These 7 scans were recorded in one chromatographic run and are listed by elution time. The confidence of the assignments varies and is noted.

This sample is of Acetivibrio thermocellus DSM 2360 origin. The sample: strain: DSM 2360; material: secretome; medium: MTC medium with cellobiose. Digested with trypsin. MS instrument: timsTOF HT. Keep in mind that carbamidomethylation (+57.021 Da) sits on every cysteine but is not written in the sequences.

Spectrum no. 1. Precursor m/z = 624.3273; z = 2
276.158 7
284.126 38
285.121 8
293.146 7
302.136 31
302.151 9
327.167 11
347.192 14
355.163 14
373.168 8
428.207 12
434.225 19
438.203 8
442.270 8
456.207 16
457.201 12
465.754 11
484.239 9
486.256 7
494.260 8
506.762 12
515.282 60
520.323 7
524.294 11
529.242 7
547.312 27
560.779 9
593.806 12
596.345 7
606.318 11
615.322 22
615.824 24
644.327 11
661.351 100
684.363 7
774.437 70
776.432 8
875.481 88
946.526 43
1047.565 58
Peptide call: AETATINLSAEK
Posterior probability: 99%
Peak labels:
276.158 y2
284.126 b3-18
302.136 b3
347.192 y3
355.163 b4-18
373.168 b4
434.225 y4
442.270 internal TINL
456.207 b5-18
515.282 y10-18(2+)
524.294 y10(2+)
547.312 y5
615.322 p-18(2+)
615.824 p-17(2+)
644.327 y6-17
661.351 y6
774.437 y7
875.481 y8
946.526 y9
1047.565 y10

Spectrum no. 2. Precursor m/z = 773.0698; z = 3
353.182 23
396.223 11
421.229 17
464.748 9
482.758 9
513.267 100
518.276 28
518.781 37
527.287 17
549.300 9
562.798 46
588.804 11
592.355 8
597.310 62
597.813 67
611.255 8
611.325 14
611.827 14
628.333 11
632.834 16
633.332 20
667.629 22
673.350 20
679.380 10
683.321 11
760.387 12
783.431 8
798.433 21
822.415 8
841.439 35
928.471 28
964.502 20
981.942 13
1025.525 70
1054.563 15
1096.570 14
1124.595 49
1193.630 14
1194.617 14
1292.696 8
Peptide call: APQVTLSTPSAAPAPSPAPAQETK
Posterior probability: 90%
Peak labels:
353.182 internal PAPS
396.223 b4
421.229 y8(2+)
464.748 y9(2+)
513.267 y10(2+)
588.804 y12-17(2+)
592.355 b6-18
597.310 y12(2+)
597.813 y12(2+) isotope
632.834 y13(2+)
633.332 y13(2+) isotope
673.350 y6
679.380 b7-18
760.387 y16(2+)
798.433 b8
841.439 y8
928.471 y9
964.502 b10-18
1025.525 y10
1096.570 y11
1124.595 b12
1193.630 y12
1292.696 b14

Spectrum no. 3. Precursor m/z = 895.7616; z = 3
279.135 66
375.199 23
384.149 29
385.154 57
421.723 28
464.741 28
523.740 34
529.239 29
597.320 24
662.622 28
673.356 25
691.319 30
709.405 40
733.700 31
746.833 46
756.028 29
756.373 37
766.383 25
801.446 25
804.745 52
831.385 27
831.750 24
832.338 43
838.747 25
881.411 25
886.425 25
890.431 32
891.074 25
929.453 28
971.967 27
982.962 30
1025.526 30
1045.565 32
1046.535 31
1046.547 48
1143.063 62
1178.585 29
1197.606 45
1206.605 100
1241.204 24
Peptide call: DGASAPQVTLSTPSAAPAPSPAPAQETK plus a calcium ion in place of two protons (+37.947 Da), site not determined
Posterior probability: 40%
Peak labels:
464.741 y9(2+)
597.320 y12(2+)
673.356 y6
1025.526 y10

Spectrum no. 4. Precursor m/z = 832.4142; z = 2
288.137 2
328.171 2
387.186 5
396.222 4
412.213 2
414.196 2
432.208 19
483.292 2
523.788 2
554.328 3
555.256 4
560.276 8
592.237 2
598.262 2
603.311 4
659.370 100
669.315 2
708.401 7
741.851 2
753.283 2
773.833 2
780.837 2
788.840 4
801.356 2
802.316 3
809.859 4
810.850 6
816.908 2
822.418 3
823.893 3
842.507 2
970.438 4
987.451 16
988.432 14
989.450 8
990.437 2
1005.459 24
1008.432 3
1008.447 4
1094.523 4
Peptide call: not identified

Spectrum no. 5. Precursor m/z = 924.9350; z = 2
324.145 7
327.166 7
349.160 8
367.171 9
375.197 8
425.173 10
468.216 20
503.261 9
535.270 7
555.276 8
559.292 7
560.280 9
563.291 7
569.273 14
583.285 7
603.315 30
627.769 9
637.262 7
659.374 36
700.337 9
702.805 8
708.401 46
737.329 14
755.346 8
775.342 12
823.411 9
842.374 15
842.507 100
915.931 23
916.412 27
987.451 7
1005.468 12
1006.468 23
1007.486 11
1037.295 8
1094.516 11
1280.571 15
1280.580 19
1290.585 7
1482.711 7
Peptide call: AHSATTWSGQYVGGAEAR
Posterior probability: 90%
Peak labels:
349.160 b4-18
367.171 b4
375.197 y3
468.216 b5
503.261 y5
560.280 y6
569.273 b6
737.329 b7-18
755.346 b7
842.374 b8
915.931 p-18(2+)
916.412 p-17(2+)
1007.486 y10
1094.516 y11
1280.580 y12
1482.711 y14

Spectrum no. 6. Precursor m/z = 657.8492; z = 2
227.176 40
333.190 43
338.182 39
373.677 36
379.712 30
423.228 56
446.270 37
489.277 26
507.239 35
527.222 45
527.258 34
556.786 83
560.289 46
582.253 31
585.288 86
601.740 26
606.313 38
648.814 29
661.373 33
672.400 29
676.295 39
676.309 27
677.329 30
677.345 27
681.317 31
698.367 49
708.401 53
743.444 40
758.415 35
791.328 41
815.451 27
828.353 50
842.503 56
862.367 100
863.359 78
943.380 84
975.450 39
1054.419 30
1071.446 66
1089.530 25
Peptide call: IILLADNNN(+0.98)GTR
Posterior probability: 95%
Peak labels:
227.176 b2
333.190 y3
676.295 y6
791.328 y7
862.367 y8
975.450 y9

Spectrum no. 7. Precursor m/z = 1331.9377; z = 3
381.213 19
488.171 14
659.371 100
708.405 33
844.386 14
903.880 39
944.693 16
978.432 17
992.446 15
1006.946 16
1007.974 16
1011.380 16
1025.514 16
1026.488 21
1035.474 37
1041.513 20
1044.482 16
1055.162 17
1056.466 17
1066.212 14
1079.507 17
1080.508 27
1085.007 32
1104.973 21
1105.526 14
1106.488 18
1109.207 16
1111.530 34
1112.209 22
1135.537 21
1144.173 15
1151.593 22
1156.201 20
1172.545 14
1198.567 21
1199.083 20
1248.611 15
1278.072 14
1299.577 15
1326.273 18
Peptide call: not identified